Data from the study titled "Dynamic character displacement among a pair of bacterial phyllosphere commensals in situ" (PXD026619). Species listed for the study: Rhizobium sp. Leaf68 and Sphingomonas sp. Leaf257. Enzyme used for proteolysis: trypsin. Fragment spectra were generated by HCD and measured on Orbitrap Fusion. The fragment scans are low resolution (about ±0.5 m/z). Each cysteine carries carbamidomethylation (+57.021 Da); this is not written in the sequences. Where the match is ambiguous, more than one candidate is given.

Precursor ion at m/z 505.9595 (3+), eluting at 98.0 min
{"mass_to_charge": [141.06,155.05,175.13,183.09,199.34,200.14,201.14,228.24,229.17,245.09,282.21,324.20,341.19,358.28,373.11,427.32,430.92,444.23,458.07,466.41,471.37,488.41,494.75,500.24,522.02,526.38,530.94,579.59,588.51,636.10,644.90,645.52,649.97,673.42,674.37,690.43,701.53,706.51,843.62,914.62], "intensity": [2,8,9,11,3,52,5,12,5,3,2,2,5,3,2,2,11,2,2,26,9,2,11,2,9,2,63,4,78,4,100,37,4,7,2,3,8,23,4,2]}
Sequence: NLLDEAGIFVLRR (near certain, 99%)
Theoretical neutral mass: 1514.8569 Da
Precursor error: -0.2 ppm
Source protein: Polyphosphate kinase (ppk, A0ABU5LLJ1)
Location: 121-133
Peak annotations: 175.13 is y_1 | 444.23 is y_3 | 690.43 is y_5 | 430.92 is y_7++ | 466.41 is y_8++ | 530.94 is y_9++ | 588.51 is y_10++ | 644.90 is y_11++ | 701.53 is y_12++ | 228.24 is b_2 | 341.19 is b_3 | 427.32 is y_3-NH3 | 526.38 is y_4-NH3 | 673.42 is y_5-NH3 | 522.02 is y_9-H2O++ | 324.20 is b_3-NH3 | 200.14 is a_2 | 500.24 is precursor-H2O+++ | 674.37 is y_5-NH3 M+1